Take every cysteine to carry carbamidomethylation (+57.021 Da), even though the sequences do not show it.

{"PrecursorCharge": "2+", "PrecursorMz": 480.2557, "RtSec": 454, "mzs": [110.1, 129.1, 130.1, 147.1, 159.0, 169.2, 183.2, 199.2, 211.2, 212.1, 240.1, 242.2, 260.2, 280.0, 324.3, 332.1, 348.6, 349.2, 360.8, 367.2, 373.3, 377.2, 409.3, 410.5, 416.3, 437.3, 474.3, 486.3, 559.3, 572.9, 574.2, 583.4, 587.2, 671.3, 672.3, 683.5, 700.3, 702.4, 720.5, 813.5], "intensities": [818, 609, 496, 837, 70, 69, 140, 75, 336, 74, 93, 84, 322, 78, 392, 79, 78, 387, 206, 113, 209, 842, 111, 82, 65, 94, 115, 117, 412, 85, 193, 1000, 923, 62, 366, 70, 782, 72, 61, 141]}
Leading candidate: DSGIITPEK
Confidence: probable, 95%
Formula: C41H70N10O16 | Calculated monoisotopic mass: 958.4971 Da | Mass error: -0.3 ppm | Matched intensity: 38% | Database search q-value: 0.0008 | Neutral mass: 958.497 Da | Residues the ladder does not order: D1-G3, T6-E8
Ion assignments: 147.1 -> y1 +K | 474.3 -> y4 +TPE | 700.3 -> y6 +II | 260.2 -> b3 +DSG | 486.3 -> b5 +II | 813.5 -> b8 +TPE | 129.1 -> y1-H2O | 683.5 -> y6-NH3 | 242.2 -> b3-H2O | 373.3 -> y3 or b4 | 587.2 -> y5 or b6

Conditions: Protease: trypsin. Source instrument: Orbitrap Fusion Lumos. MS2 resolution: low (0.5 m/z tolerance).